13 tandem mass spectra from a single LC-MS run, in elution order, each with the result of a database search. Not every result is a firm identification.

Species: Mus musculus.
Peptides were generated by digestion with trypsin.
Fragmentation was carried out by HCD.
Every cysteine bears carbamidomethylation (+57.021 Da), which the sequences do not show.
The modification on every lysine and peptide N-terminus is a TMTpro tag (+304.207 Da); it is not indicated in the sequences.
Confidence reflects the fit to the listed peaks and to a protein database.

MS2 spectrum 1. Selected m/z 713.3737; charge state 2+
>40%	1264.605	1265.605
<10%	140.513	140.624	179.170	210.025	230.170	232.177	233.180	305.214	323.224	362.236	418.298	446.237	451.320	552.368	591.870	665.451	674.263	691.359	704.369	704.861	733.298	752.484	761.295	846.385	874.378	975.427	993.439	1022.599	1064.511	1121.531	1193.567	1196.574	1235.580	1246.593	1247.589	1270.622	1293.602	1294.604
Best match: unknown
Measured neutral mass: 1424.733 Da

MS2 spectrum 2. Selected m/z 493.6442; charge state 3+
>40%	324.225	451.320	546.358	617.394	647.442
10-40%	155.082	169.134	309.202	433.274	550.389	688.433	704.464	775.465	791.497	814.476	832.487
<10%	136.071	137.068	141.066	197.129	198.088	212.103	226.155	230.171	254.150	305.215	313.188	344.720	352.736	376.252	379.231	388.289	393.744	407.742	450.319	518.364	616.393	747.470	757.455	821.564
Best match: AGIAASGPVK, 0.99
Mods: only the fixed ones
Intensity explained: 88%
Backbone bonds with an ion: 9 of 9
Measured neutral mass: 1477.911 Da
Interpreted peaks: 451.320 -> y1, 617.394 -> b4, 546.358 -> b3, 647.442 -> y3, 324.225 -> y3++, 550.389 -> y2, 688.433 -> b5, 169.134 -> internal PV-CO, 832.487 -> b7, 775.465 -> b6, 704.464 -> y4, 433.274 -> b2, 814.476 -> b7-H2O, 791.497 -> y5, 155.082 -> internal GP, 518.364 -> a3, 197.129 -> internal PV, 352.736 -> y4++, 376.252 -> b1, 757.455 -> b6-H2O, 254.150 -> internal GPV, 305.215 -> intact tag, 747.470 -> a6, 313.188 -> internal GIAA

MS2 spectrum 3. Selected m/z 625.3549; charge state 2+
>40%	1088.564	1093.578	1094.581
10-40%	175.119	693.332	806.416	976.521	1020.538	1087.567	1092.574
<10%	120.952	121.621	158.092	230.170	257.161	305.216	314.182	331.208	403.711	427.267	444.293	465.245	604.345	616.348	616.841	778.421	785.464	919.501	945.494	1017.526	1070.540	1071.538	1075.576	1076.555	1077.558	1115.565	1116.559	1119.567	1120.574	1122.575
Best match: CGGNLLGVR, 0.99
Mods: only the fixed ones
Intensity explained: 25%
Backbone bonds with an ion: 6 of 8
Measured neutral mass: 1248.695 Da
Interpreted peaks: 175.119 -> y1, 806.416 -> b5, 693.332 -> b4, 976.521 -> b7, 919.501 -> b6, 785.464 -> y8, 314.182 -> y3-NH3, 158.092 -> y1-NH3, 465.245 -> b1, 616.348 -> prec-H2O++, 331.208 -> y3, 616.841 -> prec-NH3++, 778.421 -> a5, 305.216 -> intact tag, 427.267 -> y4-NH3, 257.161 -> y2-NH3, 444.293 -> y4

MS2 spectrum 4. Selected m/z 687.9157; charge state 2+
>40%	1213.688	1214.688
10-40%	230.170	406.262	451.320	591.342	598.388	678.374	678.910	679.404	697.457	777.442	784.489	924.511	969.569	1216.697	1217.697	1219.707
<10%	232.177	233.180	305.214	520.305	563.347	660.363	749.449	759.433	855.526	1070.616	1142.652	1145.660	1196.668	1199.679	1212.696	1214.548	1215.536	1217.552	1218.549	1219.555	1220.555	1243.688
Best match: TNASVFK, 0.99
Mods: only the fixed ones
Intensity explained: 42%
Backbone bonds with an ion: 6 of 6
Measured neutral mass: 1373.817 Da
Interpreted peaks: 598.388 -> y2, 777.442 -> b5, 451.320 -> y1, 678.374 -> b4, 924.511 -> b6, 784.489 -> y4, 969.569 -> y6, 591.342 -> b3, 678.910 -> prec-H2O++, 679.404 -> prec-NH3++, 406.262 -> b1, 697.457 -> y3, 855.526 -> y5, 520.305 -> b2, 305.214 -> intact tag, 759.433 -> b5-H2O, 749.449 -> a5, 660.363 -> b4-H2O, 563.347 -> a3

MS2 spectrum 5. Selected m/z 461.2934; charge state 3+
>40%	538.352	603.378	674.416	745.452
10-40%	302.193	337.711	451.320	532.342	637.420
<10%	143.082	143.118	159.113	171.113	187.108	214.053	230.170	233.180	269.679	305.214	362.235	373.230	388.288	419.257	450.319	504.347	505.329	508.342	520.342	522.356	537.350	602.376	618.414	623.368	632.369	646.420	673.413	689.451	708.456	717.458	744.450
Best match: GGIAAAVSK, 0.99
Mods: only the fixed ones
Intensity explained: 84%
Backbone bonds with an ion: 8 of 8
Measured neutral mass: 1380.858 Da
Interpreted peaks: 538.352 -> y2, 603.378 -> b4, 745.452 -> b6, 674.416 -> b5, 451.320 -> y1, 532.342 -> b3, 637.420 -> y3, 419.257 -> b2, 143.118 -> internal GI-CO, 708.456 -> y4, 305.214 -> intact tag, 504.347 -> a3, 187.108 -> internal VS, 717.458 -> a6, 159.113 -> internal VS-CO, 646.420 -> a5, 171.113 -> internal GI, 269.679 -> y2++, 520.342 -> y2-H2O, 362.235 -> b1, 143.082 -> internal AA

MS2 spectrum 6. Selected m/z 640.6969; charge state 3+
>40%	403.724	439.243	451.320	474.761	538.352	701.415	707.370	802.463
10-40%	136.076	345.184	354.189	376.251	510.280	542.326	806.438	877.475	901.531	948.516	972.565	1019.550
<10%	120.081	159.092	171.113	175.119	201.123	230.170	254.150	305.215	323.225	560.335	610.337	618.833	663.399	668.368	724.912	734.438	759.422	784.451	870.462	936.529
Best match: APSM[Oxidation]VAAAVTYSK, 0.99
Mods: oxidation on M4
Intensity explained: 56%
Backbone bonds with an ion: 11 of 12
Measured neutral mass: 1919.069 Da
Interpreted peaks: 802.463 -> y4, 538.352 -> y2, 701.415 -> y3, 707.370 -> b4, 451.320 -> y1, 376.251 -> b1, 901.531 -> y5, 1019.550 -> b8, 136.076 -> imm(Y), 948.516 -> b7, 877.475 -> b6, 806.438 -> b5, 542.326 -> b3-H2O, 972.565 -> y6, 305.215 -> intact tag, 784.451 -> y4-H2O, 201.123 -> internal VT, 560.335 -> b3, 171.113 -> internal VA

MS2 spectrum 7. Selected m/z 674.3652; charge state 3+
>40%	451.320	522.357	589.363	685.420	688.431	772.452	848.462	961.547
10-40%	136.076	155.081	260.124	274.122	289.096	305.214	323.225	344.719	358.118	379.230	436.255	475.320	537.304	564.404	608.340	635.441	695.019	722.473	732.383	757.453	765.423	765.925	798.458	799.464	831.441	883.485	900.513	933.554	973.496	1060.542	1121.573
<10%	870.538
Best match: GINVCLCQSYAK, 0.99
Mods: only the fixed ones
Intensity explained: 64%
Backbone bonds with an ion: 10 of 11
Measured neutral mass: 2020.074 Da
Interpreted peaks: 522.357 -> y2, 451.320 -> y1, 688.431 -> b4, 848.462 -> b5, 961.547 -> b6, 589.363 -> b3, 772.452 -> y4, 685.420 -> y3, 1121.573 -> b7, 289.096 -> internal CQ, 475.320 -> b2, 900.513 -> y5, 1060.542 -> y6, 136.076 -> imm(Y), 305.214 -> intact tag, 883.485 -> y5-NH3, 831.441 -> b5-NH3, 933.554 -> a6, 274.122 -> internal CL

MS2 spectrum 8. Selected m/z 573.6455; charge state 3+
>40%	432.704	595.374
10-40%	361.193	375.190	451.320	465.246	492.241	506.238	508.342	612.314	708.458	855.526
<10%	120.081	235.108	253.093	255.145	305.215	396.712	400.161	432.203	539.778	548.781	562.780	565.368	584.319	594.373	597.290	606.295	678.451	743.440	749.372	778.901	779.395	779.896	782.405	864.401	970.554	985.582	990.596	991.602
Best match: CFHDFLSGK, 0.99
Mods: only the fixed ones
Intensity explained: 77%
Backbone bonds with an ion: 8 of 8
Measured neutral mass: 1717.915 Da
Interpreted peaks: 432.704 -> b4++, 595.374 -> y3, 506.238 -> b5++, 708.458 -> y4, 508.342 -> y2, 612.314 -> b2, 451.320 -> y1, 855.526 -> y5, 375.190 -> b3++, 465.246 -> b1, 970.554 -> y6, 120.081 -> imm(F), 562.780 -> b6++, 864.401 -> b4, 584.319 -> a2, 597.290 -> b7-H2O++, 749.372 -> b3, 253.093 -> internal HD, 400.161 -> internal FHD, 305.215 -> intact tag, 606.295 -> b7++

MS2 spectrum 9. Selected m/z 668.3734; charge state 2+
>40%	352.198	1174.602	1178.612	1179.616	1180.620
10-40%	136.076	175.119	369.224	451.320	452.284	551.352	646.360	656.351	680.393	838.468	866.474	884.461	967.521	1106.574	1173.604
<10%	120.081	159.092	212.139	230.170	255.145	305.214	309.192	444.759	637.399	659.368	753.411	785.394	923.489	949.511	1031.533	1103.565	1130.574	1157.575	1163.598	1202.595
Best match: FVEWTPPR, 0.99
Mods: only the fixed ones
Intensity explained: 36%
Backbone bonds with an ion: 6 of 7
Measured neutral mass: 1334.732 Da
Interpreted peaks: 352.198 -> y3-NH3, 967.521 -> b5, 680.393 -> b3, 656.351 -> y5, 369.224 -> y3, 452.284 -> b1, 866.474 -> b4, 884.461 -> y7, 175.119 -> y1, 551.352 -> b2, 785.394 -> y6, 255.145 -> y2-NH3, 120.081 -> imm(F), 305.214 -> intact tag, 659.368 -> prec-H2O++, 949.511 -> b5-H2O, 159.092 -> imm(W)

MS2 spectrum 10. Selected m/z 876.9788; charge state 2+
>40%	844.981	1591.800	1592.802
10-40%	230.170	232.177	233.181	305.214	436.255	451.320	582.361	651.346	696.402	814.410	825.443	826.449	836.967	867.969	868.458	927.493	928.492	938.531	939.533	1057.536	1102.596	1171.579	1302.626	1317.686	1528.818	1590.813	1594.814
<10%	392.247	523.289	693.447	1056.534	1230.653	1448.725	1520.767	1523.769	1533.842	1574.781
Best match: MSQYLENMK via the M+1 peak, 0.90
Mods: only the fixed ones
Intensity explained: 33%
Backbone bonds with an ion: 8 of 8
Measured neutral mass: 1751.943 Da (M+1 peak)
Interpreted peaks: 451.320 -> y1, 436.255 -> b1, 305.214 -> intact tag, 696.402 -> y3, 651.346 -> b3, 814.410 -> b4, 1057.536 -> b6 isotope, 928.492 -> b5 isotope, 826.449 -> y4 isotope, 825.443 -> y4, 927.493 -> b5, 582.361 -> y2, 939.533 -> y5 isotope, 938.531 -> y5, 1056.534 -> b6, 523.289 -> b2

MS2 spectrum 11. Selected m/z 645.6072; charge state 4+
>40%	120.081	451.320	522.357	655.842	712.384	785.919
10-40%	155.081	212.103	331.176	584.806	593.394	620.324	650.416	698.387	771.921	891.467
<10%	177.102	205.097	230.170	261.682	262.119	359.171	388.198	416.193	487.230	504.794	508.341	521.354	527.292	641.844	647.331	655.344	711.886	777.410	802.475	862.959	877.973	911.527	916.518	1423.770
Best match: unassigned
Measured neutral mass: 2578.400 Da

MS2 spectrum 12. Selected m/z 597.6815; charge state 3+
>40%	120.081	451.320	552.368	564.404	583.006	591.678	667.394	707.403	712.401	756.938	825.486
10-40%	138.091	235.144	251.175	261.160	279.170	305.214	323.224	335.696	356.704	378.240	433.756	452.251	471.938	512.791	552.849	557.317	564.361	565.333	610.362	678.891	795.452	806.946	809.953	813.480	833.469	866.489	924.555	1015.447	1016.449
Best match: M[Oxidation]LFLVAQDTK via the M+1 peak, 0.90
Mods: oxidation on M1
Intensity explained: 49%
Backbone bonds with an ion: 9 of 9
Measured neutral mass: 1790.023 Da (M+1 peak)
Interpreted peaks: 451.320 -> y1, 591.678 -> prec-NH3+++, 120.081 -> imm(F), 825.486 -> b4, 712.401 -> b3, 552.368 -> y2, 667.394 -> y3, 261.160 -> internal LF, 565.333 -> b2, 924.555 -> b5, 795.452 -> y4, 866.489 -> y5, 452.251 -> b1, 305.214 -> intact tag

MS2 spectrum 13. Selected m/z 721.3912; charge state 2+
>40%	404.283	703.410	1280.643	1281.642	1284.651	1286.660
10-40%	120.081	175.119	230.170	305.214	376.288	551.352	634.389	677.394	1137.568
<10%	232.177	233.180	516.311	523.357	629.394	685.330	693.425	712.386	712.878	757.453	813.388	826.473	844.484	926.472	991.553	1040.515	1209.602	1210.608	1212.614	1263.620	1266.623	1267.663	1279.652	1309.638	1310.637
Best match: PNLQSFFER, 0.99
Mods: only the fixed ones
Intensity explained: 21%
Backbone bonds with an ion: 7 of 8
Measured neutral mass: 1440.768 Da
Interpreted peaks: 175.119 -> y1, 305.214 -> intact tag, 120.081 -> imm(F), 712.878 -> prec-NH3++, 757.453 -> b4, 629.394 -> b3, 1267.663 -> b8, 991.553 -> b6, 516.311 -> b2, 712.386 -> prec-H2O++, 844.484 -> b5, 813.388 -> y6, 685.330 -> y5, 926.472 -> y7, 1040.515 -> y8, 826.473 -> b5-H2O